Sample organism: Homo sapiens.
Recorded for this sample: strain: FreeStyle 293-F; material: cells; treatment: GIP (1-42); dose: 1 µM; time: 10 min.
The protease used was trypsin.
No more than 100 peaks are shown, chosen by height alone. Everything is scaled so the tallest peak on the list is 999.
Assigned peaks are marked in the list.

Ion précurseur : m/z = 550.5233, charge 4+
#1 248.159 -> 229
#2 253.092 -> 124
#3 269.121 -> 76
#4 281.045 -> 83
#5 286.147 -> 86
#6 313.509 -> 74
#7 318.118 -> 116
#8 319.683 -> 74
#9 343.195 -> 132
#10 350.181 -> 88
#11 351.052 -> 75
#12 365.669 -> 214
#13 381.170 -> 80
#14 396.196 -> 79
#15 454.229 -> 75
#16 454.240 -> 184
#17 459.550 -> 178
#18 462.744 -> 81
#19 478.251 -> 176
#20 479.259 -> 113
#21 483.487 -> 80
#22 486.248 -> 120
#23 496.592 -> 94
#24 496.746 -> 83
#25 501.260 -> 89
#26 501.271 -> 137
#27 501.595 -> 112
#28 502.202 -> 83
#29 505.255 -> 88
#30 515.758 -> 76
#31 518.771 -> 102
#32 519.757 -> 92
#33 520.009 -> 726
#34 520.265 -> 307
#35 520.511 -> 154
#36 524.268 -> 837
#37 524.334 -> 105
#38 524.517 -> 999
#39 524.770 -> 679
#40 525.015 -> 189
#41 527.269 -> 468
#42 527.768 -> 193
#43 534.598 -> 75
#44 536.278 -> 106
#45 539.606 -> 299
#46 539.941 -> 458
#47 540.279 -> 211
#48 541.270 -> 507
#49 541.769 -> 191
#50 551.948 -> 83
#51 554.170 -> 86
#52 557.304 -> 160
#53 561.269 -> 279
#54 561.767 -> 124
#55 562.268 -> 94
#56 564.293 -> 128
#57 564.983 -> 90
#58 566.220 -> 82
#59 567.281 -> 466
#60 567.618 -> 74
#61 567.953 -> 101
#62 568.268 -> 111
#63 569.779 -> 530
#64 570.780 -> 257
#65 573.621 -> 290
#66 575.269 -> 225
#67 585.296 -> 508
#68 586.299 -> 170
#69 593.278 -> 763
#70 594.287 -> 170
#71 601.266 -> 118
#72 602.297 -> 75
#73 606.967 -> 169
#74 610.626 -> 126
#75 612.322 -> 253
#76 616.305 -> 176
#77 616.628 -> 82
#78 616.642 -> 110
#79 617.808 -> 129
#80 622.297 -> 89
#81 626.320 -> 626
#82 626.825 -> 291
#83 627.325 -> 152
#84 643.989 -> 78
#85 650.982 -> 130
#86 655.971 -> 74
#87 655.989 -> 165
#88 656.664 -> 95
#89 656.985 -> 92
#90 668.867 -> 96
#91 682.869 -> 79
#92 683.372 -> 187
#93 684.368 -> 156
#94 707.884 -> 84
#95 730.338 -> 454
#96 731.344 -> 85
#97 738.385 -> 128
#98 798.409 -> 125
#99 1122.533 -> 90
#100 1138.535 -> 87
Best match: unknown
Measured neutral mass: 2198.064 Da